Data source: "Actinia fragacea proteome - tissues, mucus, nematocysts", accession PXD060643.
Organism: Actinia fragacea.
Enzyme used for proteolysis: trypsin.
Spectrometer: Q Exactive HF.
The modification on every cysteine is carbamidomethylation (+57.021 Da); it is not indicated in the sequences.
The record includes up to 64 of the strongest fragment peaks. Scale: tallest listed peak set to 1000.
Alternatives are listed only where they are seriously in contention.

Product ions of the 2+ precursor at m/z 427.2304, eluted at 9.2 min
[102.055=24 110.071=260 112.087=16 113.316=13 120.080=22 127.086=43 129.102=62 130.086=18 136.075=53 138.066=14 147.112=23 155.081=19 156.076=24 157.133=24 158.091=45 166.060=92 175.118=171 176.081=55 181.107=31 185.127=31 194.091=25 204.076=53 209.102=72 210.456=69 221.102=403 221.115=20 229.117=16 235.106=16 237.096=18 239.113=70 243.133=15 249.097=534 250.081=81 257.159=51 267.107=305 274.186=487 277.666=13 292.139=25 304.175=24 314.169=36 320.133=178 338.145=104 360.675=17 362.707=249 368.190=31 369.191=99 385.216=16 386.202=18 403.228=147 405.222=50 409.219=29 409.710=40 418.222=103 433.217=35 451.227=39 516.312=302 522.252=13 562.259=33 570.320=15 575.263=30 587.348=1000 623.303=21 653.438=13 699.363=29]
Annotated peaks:
175.118,y1
274.186,y2
403.228,y3
516.312,y4
587.348,y5
362.707,y6++
267.107,b2
338.145,b3
451.227,b4
158.091,y1-NH3
257.159,y2-NH3
385.216,y3-H2O
386.202,y3-NH3
570.320,y5-NH3
249.097,b2-H2O
320.133,b3-H2O
433.217,b4-H2O
562.259,b5-H2O
102.055,a1
239.113,a2
418.222,p-H2O++
157.133,int AI-CO
181.107,int HA-CO
185.127,int AI
209.102,int HA
229.117,int EV
243.133,int IE
314.169,int AIE
110.071,immonium H
112.087,immonium R-NH3
Possible sequences:
1. EHAIEVR | 0.99
Modified residues: none | Formula: C36H60N12O12 | Monoisotopic mass: 852.4454 Da | Share of listed intensity explained: 74% | Cleavages seen: 6 of 6 | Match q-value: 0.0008 | Protein: Major antigen-like (LOC116302485, A0A6P8ILG1) | Neutral mass: 852.446 Da | Residues whose order the peaks leave open: none